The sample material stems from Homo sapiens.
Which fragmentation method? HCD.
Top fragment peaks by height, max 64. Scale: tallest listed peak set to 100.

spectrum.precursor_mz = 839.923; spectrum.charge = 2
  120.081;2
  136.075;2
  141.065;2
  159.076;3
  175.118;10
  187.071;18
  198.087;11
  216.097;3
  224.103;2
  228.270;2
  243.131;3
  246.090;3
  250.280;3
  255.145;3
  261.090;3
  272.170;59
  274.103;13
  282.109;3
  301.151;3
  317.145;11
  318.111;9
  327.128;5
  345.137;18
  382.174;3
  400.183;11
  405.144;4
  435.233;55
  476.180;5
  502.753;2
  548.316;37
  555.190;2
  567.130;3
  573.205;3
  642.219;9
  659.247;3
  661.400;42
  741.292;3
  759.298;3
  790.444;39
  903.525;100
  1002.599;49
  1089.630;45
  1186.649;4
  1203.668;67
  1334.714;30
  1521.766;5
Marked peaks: 903.525 [y7] | 1203.668 [y10] | 272.170 [y2] | 435.233 [y3] | 1002.599 [y8] | 1089.630 [y9] | 661.400 [y5] | 790.444 [y6] | 548.316 [y4] | 1334.714 [y11] | 187.071 [internal GE] | 345.137 [b4] | 274.103 [internal SGE] | 317.145 [a4] | 198.087 [b3-H2O] | 175.118 [y1] | 318.111 [internal GEM] | 327.128 [b4-H2O] | 476.180 [b5] | 1186.649 [y10-NH3] | 405.144 [internal SGEM] | 159.076 [b2] | 261.090 [internal EM] | 659.247 [b7-H2O] | 255.145 [y2-NH3] | 759.298 [b8-NH3] | 246.090 [internal MN] | 301.151 [internal NSV] | 216.097 [b3] | 243.131 [internal LE] | 141.065 [b2-H2O] | 136.075 [immonium Y]
Interpretation: ASGEMNSVLEILYPR
P(correct): 99%
Elemental formula: C73H119N19O24S
Theoretical neutral mass: 1677.8396 Da
Cleavages seen: 13 of 14
From protein: Cartilage acidic protein 1 (CRTAC1, Q9NQ79)
Position in protein: 518-532
Species: Homo sapiens
Precursor neutral mass: 1677.831 Da
Residues the ladder does not order: A1-S2